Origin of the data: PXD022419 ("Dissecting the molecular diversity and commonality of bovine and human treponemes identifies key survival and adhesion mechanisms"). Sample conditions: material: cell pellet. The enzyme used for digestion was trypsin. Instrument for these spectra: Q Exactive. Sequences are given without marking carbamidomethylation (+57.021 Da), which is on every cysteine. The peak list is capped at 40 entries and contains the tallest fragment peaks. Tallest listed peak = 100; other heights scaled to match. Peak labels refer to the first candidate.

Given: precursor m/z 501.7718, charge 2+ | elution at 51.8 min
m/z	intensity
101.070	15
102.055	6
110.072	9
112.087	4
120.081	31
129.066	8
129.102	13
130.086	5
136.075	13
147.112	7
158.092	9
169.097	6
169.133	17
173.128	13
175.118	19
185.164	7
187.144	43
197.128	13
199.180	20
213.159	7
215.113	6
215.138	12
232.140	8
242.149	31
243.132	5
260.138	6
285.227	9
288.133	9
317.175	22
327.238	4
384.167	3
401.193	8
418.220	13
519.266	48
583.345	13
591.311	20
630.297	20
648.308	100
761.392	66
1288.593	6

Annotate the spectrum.
175.118 y(1) +R
232.140 y(2) +G
418.220 y(3) +W
519.266 y(4) +T
260.138 y(4)^2
648.308 y(5) +E
761.392 y(6) +I
129.066 b(2) +AG
242.149 b(3) +L
158.092 y(1)-17
215.113 y(2)-17
401.193 y(3)-17
630.297 y(5)-18
101.070 a(2)
215.138 internal IE-28
243.132 internal IE
288.133 internal TW
102.055 imm E
112.087 imm R-17

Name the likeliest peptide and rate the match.
1. AGLIETWGR (99%)